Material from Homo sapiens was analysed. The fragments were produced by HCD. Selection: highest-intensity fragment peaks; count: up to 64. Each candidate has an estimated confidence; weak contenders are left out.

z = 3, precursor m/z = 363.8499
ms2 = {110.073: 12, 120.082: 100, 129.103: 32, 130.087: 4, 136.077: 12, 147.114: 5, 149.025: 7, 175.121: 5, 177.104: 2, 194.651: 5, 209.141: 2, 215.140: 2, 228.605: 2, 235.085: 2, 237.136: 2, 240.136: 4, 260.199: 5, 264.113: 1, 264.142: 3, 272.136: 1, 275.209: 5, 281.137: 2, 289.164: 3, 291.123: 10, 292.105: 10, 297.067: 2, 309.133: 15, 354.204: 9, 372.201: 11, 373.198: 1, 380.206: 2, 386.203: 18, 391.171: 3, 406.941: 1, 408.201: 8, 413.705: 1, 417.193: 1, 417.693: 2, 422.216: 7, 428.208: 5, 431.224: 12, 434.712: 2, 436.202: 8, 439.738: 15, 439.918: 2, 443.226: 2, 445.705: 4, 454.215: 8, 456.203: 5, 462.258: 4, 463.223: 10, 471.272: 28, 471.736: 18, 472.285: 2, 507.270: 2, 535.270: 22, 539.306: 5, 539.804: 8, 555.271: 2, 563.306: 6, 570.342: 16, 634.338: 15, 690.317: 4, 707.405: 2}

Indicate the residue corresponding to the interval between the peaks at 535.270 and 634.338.
The observed gap, 99.068, agrees with the residue mass of valine (V), 99.068.

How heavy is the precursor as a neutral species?
By the relation M = (m/z − 1.00728) × 3, M is 1088.528 Da.

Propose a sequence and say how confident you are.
{"FGNHVVM(+15.99)NR": "99%"}

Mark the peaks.
120.08 [imm(F)], 471.27 [y4-CH4SO], 535.27 [y4], 471.74 [y8^2+], 386.20 [y6^2+], 570.34 [y5-CH4SO], 634.34 [y5], 439.74 [y8-CH4SO^2+], 309.13 [internal-GNH], 110.07 [imm(H)], 372.20 [y3-CH4SO], 463.22 [y8-NH3^2+], 354.20 [y6-CH4SO^2+], 436.20 [y3], 408.20 [internal-GNHV], 428.21 [a4], 456.20 [b4], 175.12 [y1], 289.16 [y2], 434.71 [y7-NH3^2+], 177.10 [a2], 228.61 [b4^2+], 443.23 [y7^2+], 237.14 [internal-HV], 209.14 [internal-HV-CO], 555.27 [b5], 707.41 [y6-CH4SO], 272.14 [y2-NH3]